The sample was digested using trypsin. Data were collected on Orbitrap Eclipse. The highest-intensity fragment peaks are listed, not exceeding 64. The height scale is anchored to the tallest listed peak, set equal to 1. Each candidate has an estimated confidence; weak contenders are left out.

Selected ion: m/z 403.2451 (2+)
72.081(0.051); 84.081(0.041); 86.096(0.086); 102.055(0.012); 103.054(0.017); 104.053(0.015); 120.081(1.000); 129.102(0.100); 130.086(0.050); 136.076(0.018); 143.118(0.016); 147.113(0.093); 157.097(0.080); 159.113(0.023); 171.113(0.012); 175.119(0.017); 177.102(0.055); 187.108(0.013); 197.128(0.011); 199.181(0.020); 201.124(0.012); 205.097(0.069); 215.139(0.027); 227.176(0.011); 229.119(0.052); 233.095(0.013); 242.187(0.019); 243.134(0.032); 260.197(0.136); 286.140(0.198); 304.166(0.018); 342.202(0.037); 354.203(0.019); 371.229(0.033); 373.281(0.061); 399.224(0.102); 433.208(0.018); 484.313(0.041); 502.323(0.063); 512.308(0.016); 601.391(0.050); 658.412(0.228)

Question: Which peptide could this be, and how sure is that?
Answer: FGVEILK, almost certain, 99%

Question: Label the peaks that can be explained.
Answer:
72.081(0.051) Imm-V; 84.081(0.041) Imm-K-NH3; 86.096(0.086) Imm-L/I; 102.055(0.012) Imm-E; 103.054(0.017) ?; 104.053(0.015) ?; 120.081(1.000) Imm-F; 129.102(0.100) y1-H2O; 130.086(0.050) y1-NH3; 136.076(0.018) ?; 143.118(0.016) ?; 147.113(0.093) y1; 157.097(0.080) int(GV); 159.113(0.023) ?; 171.113(0.012) ?; 175.119(0.017) ?; 177.102(0.055) a2; 187.108(0.013) ?; 197.128(0.011) ?; 199.181(0.020) int(IL-CO); 201.124(0.012) int(VE-CO); 205.097(0.069) b2; 215.139(0.027) int(EI-CO); 227.176(0.011) int(IL); 229.119(0.052) int(VE); 233.095(0.013) ?; 242.187(0.019) y2-H2O; 243.134(0.032) int(EI); 260.197(0.136) y2; 286.140(0.198) int(GVE); 304.166(0.018) b3; 342.202(0.037) int(VEI); 354.203(0.019) ?; 371.229(0.033) ?; 373.281(0.061) y3; 399.224(0.102) int(GVEI); 433.208(0.018) b4; 484.313(0.041) y4-H2O; 502.323(0.063) y4; 512.308(0.016) ?; 601.391(0.050) y5; 658.412(0.228) y6

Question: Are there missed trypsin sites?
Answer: None present.

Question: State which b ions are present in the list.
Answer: b2, b3 and b4.

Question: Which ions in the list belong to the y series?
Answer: y1, y2, y3, y4, y5 and y6.

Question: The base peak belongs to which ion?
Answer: For m/z 120.081, the assignment is Imm-F: the immonium ion of phenylalanine.